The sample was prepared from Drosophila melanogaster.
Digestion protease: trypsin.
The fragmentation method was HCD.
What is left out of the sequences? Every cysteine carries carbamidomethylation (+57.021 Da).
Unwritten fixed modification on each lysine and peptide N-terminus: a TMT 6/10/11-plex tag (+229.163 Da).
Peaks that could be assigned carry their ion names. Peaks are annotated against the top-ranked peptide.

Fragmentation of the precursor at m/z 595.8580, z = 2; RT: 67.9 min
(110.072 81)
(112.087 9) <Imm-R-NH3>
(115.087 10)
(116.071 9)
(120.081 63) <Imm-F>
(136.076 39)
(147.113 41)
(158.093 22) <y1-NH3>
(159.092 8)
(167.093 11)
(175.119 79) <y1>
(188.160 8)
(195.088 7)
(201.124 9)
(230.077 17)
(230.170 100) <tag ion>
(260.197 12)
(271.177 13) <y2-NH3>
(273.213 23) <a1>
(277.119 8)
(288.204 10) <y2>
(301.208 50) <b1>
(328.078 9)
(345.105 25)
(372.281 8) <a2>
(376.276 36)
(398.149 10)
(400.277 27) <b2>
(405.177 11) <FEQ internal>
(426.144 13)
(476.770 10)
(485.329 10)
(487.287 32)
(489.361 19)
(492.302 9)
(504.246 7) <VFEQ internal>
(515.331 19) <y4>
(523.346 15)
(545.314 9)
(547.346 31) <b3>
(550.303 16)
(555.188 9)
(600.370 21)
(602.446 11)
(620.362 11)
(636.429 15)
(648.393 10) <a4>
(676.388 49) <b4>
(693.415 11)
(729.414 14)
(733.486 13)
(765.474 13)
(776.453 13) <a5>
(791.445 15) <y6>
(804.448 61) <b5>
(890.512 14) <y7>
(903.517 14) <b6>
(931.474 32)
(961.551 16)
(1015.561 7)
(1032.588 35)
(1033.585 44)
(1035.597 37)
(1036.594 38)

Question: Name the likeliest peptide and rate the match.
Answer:
1. AVFEQVIR: 99%

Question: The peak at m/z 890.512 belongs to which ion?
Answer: The peak at m/z 890.512 belongs to y7, i.e. the last 7 residues (VFEQVIR), charge 1+.

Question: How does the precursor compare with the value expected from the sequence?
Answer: The theoretical m/z is 595.8584, which gives an error of -0.6 ppm.